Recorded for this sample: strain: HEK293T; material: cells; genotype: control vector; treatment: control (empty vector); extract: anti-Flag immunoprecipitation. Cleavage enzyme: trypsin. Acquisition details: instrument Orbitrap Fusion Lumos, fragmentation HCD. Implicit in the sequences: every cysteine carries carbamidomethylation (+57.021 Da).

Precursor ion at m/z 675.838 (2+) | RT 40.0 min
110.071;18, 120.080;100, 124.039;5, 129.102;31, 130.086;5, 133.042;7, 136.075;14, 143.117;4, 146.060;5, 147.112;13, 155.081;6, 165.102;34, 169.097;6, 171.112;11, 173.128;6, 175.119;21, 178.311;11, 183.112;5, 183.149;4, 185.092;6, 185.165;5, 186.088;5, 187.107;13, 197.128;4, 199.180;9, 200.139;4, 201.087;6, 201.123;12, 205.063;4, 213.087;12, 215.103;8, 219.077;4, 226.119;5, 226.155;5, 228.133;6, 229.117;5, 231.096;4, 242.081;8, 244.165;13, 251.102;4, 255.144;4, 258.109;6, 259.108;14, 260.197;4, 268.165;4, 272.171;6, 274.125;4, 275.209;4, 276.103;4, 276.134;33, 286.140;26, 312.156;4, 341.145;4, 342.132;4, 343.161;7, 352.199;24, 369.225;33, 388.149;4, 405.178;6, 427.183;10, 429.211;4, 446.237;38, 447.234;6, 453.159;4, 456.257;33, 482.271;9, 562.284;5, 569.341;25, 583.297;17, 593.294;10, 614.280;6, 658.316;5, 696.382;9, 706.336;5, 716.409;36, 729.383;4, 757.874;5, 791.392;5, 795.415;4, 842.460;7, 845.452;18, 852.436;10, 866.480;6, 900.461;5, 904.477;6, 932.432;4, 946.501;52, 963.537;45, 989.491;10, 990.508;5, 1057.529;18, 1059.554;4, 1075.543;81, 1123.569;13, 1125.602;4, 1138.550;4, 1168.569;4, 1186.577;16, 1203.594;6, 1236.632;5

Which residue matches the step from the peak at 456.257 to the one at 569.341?
Peak-to-peak difference 113.084; matches leucine or isoleucine (L/I), residue mass 113.084.

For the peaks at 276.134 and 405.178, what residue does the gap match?
With a residue mass of 129.043, glutamate (E) matches the gap of 129.044.

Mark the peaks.
175.119 = y1+, 272.171 = y2+, 369.225 = y3+, 456.257 = y4+, 569.341 = y5+, 716.409 = y6+, 845.452 = y7+, 946.501 = y8+, 1075.543 = y9+, 1203.594 = y10+, 276.134 = b2+, 405.178 = b3+, 255.144 = y2-NH3+, 352.199 = y3-NH3+, 1057.529 = y9-H2O+, 1186.577 = y10-NH3+, 593.294 = y10-H2O++, 259.108 = b2-NH3+, 388.149 = b3-NH3+, 173.128 = LS-CO internal, 183.112 = LS-H2O internal, 185.092 = SP internal, 201.123 = LS internal, 213.087 = ET-H2O internal, 231.096 = ET internal, 258.109 = QE internal, 120.080 = Imm-F

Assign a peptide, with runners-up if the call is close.
FQETEFLSPPR
Conf.: almost certain
Lower-ranked matches: none
Probably co-isolated: LGDVGM[+15.9949]AELCPGLLHPSSR, charge 3, m/z 675.67; its peaks: 171.112 = b2+, 286.140 = b3+, 446.237 = y4+, 583.297 = y5+, 696.382 = y6+, 866.480 = y8+, 963.537 = y9+, 1123.569 = y10+